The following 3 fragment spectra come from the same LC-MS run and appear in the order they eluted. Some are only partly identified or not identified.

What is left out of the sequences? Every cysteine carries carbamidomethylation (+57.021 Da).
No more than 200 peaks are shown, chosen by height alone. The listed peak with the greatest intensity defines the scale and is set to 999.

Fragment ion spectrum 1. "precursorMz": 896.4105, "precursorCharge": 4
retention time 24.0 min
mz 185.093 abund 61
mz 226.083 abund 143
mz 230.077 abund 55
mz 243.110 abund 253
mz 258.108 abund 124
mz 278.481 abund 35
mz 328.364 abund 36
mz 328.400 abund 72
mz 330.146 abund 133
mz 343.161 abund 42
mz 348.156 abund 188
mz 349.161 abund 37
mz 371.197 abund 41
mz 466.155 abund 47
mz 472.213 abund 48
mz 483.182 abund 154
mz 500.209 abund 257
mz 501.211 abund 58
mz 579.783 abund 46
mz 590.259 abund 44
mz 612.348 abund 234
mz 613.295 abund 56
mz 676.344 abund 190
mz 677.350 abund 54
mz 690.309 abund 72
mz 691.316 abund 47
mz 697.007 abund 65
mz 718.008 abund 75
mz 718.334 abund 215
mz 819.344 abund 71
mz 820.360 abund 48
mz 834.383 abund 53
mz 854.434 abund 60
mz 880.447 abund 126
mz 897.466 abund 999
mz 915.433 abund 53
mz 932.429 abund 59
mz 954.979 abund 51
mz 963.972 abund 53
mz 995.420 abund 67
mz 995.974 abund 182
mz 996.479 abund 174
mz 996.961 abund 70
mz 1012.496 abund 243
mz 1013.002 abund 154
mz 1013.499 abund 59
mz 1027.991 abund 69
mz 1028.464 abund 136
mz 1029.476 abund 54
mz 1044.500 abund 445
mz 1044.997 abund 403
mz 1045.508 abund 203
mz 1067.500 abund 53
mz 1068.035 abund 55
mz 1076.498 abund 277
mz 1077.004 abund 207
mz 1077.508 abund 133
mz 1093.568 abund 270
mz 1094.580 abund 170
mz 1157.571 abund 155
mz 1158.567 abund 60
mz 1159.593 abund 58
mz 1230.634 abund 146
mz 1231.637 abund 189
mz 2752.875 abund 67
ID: NQQEIPSYLNDEPPEGSM(+15.99)KDHPQQQPGM(+15.99)LSR
Confidence: 30%
Not ruled out: NQQEIPSYLNDEPPEGSM(+15.99)KDHPQQQP(+15.99)GMLSR, 5%
Identified fragments, assuming the first: 676.344 y6; 1157.571 y10; 1027.991 y18++; 1076.498 y19++; 718.008 y19+++; 1028.464 y27+++; 243.110 b2; 500.209 b4; 613.295 b5; 612.348 y6-CH4SO; 915.433 y8-NH3; 1093.568 y10-CH4SO; 1230.634 y11-CH4SO; 834.383 y14-NH3++; 995.974 y18-CH4SO++; 1044.500 y19-CH4SO++; 1067.500 y19-H2O++; 226.083 b2-NH3; 483.182 b4-NH3; 472.213 a4; 330.146 internal PSY-H2O; 343.161 internal LND; 348.156 internal PSY; 690.309 internal PSYLND; 349.161 internal PSY M+1; 501.211 b4 M+1; 677.350 y6 M+1; 691.316 internal PSYLND M+1; 996.479 y18-CH4SO++ M+1; 1044.997 y19-CH4SO++ M+1; 1045.508 y19-CH4SO++ M+2; 1077.004 y19++ M+1; 1077.508 y19++ M+2; 1094.580 y10-CH4SO M+1; 1158.567 y10 M+1; 1231.637 y11-CH4SO M+1

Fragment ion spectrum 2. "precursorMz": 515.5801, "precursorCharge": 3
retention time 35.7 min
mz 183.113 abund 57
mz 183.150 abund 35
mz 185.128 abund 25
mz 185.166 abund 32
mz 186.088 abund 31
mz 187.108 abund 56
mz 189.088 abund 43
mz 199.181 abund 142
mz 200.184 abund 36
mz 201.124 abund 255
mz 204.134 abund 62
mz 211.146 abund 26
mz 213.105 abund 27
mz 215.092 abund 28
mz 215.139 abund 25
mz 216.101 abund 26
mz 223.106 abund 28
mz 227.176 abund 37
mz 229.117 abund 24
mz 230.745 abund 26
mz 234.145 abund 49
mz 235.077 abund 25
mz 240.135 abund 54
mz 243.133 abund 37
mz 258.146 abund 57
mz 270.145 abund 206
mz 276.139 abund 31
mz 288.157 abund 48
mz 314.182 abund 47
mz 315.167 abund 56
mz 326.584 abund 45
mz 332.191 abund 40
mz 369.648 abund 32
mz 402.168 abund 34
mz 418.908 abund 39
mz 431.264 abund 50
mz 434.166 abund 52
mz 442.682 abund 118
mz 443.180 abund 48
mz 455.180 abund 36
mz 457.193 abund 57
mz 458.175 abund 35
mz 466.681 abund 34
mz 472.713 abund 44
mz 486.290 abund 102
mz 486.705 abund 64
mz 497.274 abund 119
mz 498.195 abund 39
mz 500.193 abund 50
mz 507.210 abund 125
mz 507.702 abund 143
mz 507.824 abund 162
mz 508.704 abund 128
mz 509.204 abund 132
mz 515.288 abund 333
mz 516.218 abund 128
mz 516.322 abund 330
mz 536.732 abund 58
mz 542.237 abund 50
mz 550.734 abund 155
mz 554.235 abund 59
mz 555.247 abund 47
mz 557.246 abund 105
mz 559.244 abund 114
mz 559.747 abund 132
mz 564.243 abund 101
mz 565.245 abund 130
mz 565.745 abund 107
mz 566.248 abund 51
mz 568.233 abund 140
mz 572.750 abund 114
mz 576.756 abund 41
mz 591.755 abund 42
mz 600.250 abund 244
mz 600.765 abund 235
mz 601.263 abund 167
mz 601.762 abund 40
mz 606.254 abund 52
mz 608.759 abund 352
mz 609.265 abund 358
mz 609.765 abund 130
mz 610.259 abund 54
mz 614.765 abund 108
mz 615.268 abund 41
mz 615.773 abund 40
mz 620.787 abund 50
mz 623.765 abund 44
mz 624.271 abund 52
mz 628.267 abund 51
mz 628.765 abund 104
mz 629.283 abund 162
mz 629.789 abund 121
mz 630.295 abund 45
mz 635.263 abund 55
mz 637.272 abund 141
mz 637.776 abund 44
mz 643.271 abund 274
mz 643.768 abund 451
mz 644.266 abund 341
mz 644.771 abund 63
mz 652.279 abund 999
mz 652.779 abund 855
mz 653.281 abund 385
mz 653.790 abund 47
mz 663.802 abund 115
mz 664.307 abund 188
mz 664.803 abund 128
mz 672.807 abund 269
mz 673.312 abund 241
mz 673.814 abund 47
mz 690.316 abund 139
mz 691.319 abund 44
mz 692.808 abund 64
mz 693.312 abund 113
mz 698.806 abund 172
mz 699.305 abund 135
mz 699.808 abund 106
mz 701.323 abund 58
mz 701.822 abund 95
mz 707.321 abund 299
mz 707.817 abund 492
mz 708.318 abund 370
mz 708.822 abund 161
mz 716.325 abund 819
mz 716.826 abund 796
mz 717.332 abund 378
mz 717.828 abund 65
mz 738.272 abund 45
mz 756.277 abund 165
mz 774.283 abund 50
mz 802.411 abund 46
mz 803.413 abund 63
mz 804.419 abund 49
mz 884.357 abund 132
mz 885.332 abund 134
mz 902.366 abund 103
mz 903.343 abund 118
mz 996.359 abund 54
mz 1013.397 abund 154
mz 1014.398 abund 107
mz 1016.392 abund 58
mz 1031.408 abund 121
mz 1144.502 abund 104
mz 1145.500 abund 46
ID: ISSLLEEQFQQGK with a calcium ion in place of two protons (+37.947 Da); the site is not settled
Confidence: 90%
Not ruled out: -
Taxon: Homo sapiens
Identified fragments: 204.134 y2; 332.191 y3; 902.366 y7; 1031.408 y8; 1144.502 y9; 572.750 y9++; 629.283 y10++; 672.807 y11++; 716.325 y12++; 201.124 b2; 288.157 b3; 187.108 y2-NH3; 314.182 y3-H2O; 315.167 y3-NH3; 884.357 y7-H2O; 885.332 y7-NH3; 442.682 y7-H2O++; 1013.397 y8-H2O; 507.210 y8-H2O++; 507.702 y8-NH3++; 564.243 y9-NH3++; 620.787 y10-NH3++; 663.802 y11-H2O++; 707.321 y12-H2O++; 707.817 y12-NH3++; 183.113 b2-H2O; 270.145 b3-H2O; 443.180 y7-H2O++ M+1; 629.789 y10++ M+1; 630.295 y10++ M+2; 673.312 y11++ M+1; 673.814 y11++ M+2; 708.318 y12-NH3++ M+1; 708.822 y12-NH3++ M+2; 716.826 y12++ M+1; 717.332 y12++ M+2; 717.828 y12++ M+3; 1014.398 y8-H2O M+1; 1145.500 y9 M+1

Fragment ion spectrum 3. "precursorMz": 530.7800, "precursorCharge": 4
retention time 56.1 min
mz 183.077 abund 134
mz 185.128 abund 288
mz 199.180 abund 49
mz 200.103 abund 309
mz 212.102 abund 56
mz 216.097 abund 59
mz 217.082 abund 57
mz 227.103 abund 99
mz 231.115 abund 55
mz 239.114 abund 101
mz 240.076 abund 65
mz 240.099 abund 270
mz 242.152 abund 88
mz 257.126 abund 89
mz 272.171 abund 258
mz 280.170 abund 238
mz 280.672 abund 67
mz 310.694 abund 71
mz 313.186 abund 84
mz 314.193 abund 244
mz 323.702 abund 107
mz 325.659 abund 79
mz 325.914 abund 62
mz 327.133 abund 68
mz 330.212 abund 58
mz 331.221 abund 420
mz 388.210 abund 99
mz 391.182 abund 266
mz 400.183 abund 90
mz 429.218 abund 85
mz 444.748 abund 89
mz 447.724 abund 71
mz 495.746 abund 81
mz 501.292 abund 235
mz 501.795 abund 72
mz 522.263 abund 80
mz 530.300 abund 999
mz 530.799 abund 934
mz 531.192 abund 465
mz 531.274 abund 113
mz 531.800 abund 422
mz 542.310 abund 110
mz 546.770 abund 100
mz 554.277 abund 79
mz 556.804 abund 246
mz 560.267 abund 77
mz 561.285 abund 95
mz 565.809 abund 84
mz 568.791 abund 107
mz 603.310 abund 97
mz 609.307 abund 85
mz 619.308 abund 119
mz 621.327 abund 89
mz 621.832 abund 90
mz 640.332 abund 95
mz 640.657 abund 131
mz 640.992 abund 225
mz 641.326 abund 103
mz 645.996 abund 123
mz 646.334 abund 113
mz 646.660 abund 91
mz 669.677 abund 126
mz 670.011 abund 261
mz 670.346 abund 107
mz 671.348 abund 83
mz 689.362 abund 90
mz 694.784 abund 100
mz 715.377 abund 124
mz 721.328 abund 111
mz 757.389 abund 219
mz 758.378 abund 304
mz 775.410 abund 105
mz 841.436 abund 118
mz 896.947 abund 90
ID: LAQQSQALQELISELDRR and a sodium ion in place of a proton (+21.982 Da), position not fixed by the fragments
Confidence: 40%
Not ruled out: -
Identified fragments: 331.221 y2; 280.170 y4++; 775.410 y6; 388.210 y6++; 444.748 y7++; 501.292 y8++; 603.310 y15+++; 645.996 y16+++; 669.677 y17+++; 185.128 b2; 313.186 b3; 314.193 y2-NH3; 429.218 y3-NH3; 542.310 y4-NH3; 757.389 y6-H2O; 758.378 y6-NH3; 280.672 y4++ M+1; 501.795 y8++ M+1; 646.334 y16+++ M+1; 670.011 y17+++ M+1; 670.346 y17+++ M+2

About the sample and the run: For digestion, trypsin was used. Acquired on Q Exactive with HCD.